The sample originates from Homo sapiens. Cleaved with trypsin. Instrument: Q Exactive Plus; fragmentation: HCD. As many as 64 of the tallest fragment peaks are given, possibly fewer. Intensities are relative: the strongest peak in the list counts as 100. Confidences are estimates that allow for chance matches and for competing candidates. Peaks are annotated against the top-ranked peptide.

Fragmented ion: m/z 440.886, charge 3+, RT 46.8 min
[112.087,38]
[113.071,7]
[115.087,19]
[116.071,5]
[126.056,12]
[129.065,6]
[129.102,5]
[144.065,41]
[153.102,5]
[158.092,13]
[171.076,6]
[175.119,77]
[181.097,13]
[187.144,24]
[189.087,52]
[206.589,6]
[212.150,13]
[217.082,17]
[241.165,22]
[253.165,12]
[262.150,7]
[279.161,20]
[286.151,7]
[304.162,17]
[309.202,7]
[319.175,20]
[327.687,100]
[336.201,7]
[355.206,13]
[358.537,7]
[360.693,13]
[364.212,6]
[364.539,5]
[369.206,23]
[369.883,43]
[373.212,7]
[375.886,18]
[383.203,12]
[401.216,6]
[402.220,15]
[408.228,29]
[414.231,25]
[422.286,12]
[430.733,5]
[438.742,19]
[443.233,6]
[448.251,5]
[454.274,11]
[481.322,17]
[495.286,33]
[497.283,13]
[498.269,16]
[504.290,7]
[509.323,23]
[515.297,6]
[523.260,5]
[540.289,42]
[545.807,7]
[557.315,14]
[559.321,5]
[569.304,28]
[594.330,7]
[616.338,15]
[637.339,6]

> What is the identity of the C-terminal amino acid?
Arginine [R].

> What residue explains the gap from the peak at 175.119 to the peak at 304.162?
The residue matching the gap of 129.043 is glutamate (E), residue mass 129.043.

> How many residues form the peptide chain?
10 amino acid residues.

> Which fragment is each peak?
175.12 -> y1 | 304.16 -> y2 | 557.32 -> y4 | 279.16 -> y4++ | 327.69 -> y5++ | 217.08 -> b2 | 158.09 -> y1-NH3 | 286.15 -> y2-H2O | 443.23 -> y3-NH3 | 540.29 -> y4-NH3 | 637.34 -> y5-NH3 | 319.18 -> y5-NH3++ | 369.21 -> y6-H3PO4++ | 569.30 -> b5-H3PO4 | 189.09 -> a2 | 408.23 -> prec-H3PO4+++ | 383.20 -> int PRE | 112.09 -> imm. R-NH3

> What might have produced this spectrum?
DTLRT(+79.97)PPRER (99%)

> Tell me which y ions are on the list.
y1, y2, y4 and y5.

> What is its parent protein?
Serine/arginine repetitive matrix protein 2 (SRRM2, Q9UQ35), residues 1204 to 1213.